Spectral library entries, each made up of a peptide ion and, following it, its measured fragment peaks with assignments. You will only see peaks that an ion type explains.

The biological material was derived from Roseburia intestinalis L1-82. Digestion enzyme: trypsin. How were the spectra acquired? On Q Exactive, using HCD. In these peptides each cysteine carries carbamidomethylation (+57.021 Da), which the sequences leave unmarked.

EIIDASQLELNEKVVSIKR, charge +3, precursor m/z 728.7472
159.08 9 int. AS
175.12 19 y1+
187.07 9 int. DA
201.12 7 int. SI
215.14 100 a2+
216.10 11 int. SQ
225.12 13 b2-H2O+
229.12 26 int. ID
243.13 43 b2+
300.16 10 int. IDA
303.21 5 y2+
329.18 5 int. SQL
338.21 9 b3-H2O+
402.16 5 int. DASQ
453.23 14 b4-H2O+
503.33 14 y4+
593.37 5 y10++
593.87 6 y10++ 13C
602.40 15 y5+
657.89 8 y11++
701.47 12 y6+
714.43 14 y12++
769.95 8 y13-NH3++
778.46 5 y13++
821.98 17 y14++
822.48 23 y14++ 13C
829.56 10 y7+
857.50 17 y15++
915.01 29 y16++
958.60 9 y8+
971.55 17 y17++
1072.65 19 y9+
1185.73 16 y10+
1314.77 15 y11+
1427.86 9 y12+
Assignment confidence: very strong

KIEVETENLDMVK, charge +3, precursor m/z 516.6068
129.10 100 y1-H2O+
130.09 29 y1-NH3+
147.11 50 y1+
246.18 20 y2+
343.16 23 int. NLD
353.22 10 b3-H2O+
360.16 9 int. LDM
371.23 18 b3+
377.22 23 y3+
442.30 11 a4+
470.30 31 b4+
474.20 9 int. NLDM
492.25 47 y4+
539.76 23 y9++
599.34 17 b5+
605.33 23 y5+
682.38 22 b6-H2O+
700.39 16 b6+
702.35 9 y6-NH3+
831.40 9 y7-NH3+
848.42 9 y7+
Assignment confidence: very strong

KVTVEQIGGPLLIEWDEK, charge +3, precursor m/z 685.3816
147.11 24 y1+
155.08 16 int. GP
159.09 26 imm W
171.11 11 int. IG
173.13 13 int. VT-CO
183.11 10 int. VT-H2O
199.18 29 int. LL-CO
201.12 26 int. VT
211.14 28 b2-NH3+
212.10 18 int. GGP
215.14 13 int. IE-CO
227.18 25 int. LL
228.13 21 int. IGG
229.12 12 int. VE
230.11 10 int. EQ-CO
240.10 15 int. EQ-H2O
243.13 16 int. IE
245.08 9 int. DE
258.11 17 int. EQ
258.14 41 y2-H2O+
268.17 13 int. GPL
276.16 42 y2+
302.11 8 int. WD
324.23 13 int. PLL
325.19 11 int. IGGP
391.18 40 y3+
410.28 12 b4-H2O+
413.15 12 int. EWD-H2O
428.29 14 b4+
431.16 15 int. EWD
458.23 9 y7-NH3++
557.33 12 b5+
571.81 11 y9++
577.26 56 y4+
667.38 10 b6-H2O+
688.29 12 y5-H2O+
706.30 66 y5+
798.47 14 b7+
819.39 100 y6+
855.50 11 b8+
894.51 8 b9-H2O+
912.51 68 b9+
932.47 61 y7+
1045.56 19 y8+
1122.65 34 b11+
1142.61 14 y9+
1256.65 18 y11+
Assignment confidence: very strong

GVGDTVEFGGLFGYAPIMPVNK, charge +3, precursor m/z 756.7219
157.10 5 b2+
169.10 8 int. AP
169.13 12 int. PV-CO
171.11 6 int. GL
173.13 7 int. TV-CO
183.11 6 int. TV-H2O
183.15 37 int. PI-CO
186.12 9 a3+
193.10 16 int. GY-CO
197.13 12 int. PV
201.12 13 int. TV
205.10 8 int. FG
207.11 16 int. YA-CO
211.14 32 int. PI
214.12 7 b3+
221.09 8 int. GY
228.13 9 int. GGL
229.10 6 int. MP
229.12 9 int. VE
235.11 7 int. YA
244.13 8 y2-NH3+
261.16 32 y2+
282.18 6 int. API
311.17 13 int. PVN
328.17 6 int. MPV
329.15 8 b4+
342.18 14 int. PIM
368.16 5 int. FGY
399.73 25 y7++
440.25 6 y4-NH3+
457.28 100 y4+
588.32 40 y5+
701.40 9 y6+
798.45 66 y7+
869.49 14 y8+
1014.49 5 b11-H2O+
1089.57 7 y10+
1218.57 8 b13-H2O+
1236.60 7 b13+
Assignment confidence: very strong

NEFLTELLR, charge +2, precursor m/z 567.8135
84.04 16 imm E-H2O
86.10 100 imm L/I
87.06 27 a1+
102.06 37 imm E
120.08 86 imm F
158.09 4 y1-NH3+
175.12 36 y1+
197.13 10 int. LT-H2O
215.14 5 int. LT
216.10 68 a2+
226.08 28 b2-H2O+
227.07 4 b2-NH3+
231.10 5 int. TE
244.09 62 b2+
271.18 5 y2-NH3+
288.20 6 y2+
326.17 4 int. LTE-H2O
344.18 7 int. LTE
374.13 7 b3-NH3+
384.26 4 y3-NH3+
391.16 30 b3+
401.29 16 y3+
530.33 19 y4+
631.38 66 y5+
744.46 59 y6+
891.53 76 y7+
Assignment confidence: very strong